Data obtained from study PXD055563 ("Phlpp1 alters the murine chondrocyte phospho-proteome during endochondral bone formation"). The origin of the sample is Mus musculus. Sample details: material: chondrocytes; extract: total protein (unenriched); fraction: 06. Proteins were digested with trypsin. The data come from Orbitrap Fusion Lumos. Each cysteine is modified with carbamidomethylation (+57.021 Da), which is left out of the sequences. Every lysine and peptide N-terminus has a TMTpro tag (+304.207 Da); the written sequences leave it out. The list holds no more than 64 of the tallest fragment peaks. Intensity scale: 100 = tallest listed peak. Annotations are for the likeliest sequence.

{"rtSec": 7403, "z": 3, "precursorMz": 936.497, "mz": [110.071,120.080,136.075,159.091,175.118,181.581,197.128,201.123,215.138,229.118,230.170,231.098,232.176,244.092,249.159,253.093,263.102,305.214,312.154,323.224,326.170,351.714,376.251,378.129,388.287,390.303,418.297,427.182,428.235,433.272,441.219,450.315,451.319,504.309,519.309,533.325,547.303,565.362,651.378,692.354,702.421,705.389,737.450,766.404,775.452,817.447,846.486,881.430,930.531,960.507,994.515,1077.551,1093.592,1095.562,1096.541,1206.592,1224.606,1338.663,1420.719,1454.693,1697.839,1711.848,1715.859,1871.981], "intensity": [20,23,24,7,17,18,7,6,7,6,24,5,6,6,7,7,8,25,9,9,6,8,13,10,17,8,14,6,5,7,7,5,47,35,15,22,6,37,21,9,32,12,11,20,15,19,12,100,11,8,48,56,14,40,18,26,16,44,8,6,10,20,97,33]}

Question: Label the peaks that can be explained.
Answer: 451.32 y1+ +K, 565.36 y2+ +N, 702.42 y3+ +H, 351.71 y3++, 817.45 y4+ +D, 930.53 y5+ +L, 1093.59 y6+ +Y, 547.30 y6++, 376.25 b1+ +A, 433.27 b2+ +G, 504.31 b3+ +A, 651.38 b4+ +F, 766.40 b5+ +D, 881.43 b6+ +D, 994.52 b7+ +L, 1095.56 b8+ +T, 1224.61 b9+ +E, 1077.55 b8-H2O+, 1206.59 b9-H2O+, 1420.72 b11-H2O+, 197.13 LT-H2O internal, 201.12 DL-CO internal, 215.14 LT internal, 229.12 DL internal, 231.10 TE internal, 253.09 DH internal, 263.10 FD internal, 378.13 FDD internal, 110.07 immonium H, 120.08 immonium F, 136.08 immonium Y, 305.21 intact tag

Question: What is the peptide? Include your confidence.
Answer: AGAFDDLTELTYLYLDHNK, very high, 99%

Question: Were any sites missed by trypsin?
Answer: There are none.

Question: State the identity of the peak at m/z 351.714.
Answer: Peak m/z 351.714 -> y3++: the last 3 residues (HNK), charge 2+.

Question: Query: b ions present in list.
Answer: b1, b2, b3, b4, b5, b6, b7, b8 and b9.

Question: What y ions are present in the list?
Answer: y1, y2, y3, y4, y5 and y6.